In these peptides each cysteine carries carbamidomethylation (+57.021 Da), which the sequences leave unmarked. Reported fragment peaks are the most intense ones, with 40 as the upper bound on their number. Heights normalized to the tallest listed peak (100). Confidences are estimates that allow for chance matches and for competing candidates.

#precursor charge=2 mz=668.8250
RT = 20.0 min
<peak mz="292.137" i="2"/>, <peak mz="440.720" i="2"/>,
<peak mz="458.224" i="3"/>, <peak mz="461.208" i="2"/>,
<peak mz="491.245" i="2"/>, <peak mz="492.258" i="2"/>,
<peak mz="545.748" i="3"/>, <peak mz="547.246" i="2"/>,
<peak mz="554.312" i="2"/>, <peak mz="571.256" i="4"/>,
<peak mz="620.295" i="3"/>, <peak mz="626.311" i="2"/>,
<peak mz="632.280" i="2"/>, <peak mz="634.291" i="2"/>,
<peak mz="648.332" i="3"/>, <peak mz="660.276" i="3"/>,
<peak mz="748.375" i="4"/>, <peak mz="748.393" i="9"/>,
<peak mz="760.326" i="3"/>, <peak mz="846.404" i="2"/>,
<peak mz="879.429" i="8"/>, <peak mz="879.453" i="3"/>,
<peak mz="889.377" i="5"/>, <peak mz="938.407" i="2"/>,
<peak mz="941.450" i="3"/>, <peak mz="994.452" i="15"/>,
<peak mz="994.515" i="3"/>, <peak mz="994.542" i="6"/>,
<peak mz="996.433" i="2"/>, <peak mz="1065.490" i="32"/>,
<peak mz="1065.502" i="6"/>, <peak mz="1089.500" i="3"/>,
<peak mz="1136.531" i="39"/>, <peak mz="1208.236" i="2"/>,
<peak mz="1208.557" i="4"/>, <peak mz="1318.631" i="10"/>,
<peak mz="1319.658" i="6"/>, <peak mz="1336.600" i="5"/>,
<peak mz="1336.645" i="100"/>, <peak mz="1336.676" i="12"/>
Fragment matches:
b5	458.224
y4	491.245
b6-H2O	571.256
y5	620.295
y6	748.375
b8	846.404
y7	879.429
y8	994.452
y9	1065.490
b10	1089.500
y10	1136.531
precursor	1336.645
Top candidate: SIAAN[Deamidated]MKENETK - 0.99
Mods: deamidation on N5
Theoretical neutral mass: 1335.6340 Da
Precursor error: +1.1 ppm
Share of listed intensity explained: 67%
Taxon: Chryseobacterium nematophagum

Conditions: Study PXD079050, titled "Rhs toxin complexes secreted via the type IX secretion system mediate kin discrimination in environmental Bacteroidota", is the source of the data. Sample from Chryseobacterium nematophagum. Recorded for this sample: material: culture supernatant (secreted proteins); time: overnight culture; extract: TCA precipitation. Proteins were subjected to digestion with trypsin. Note that the instrument was timsTOF HT.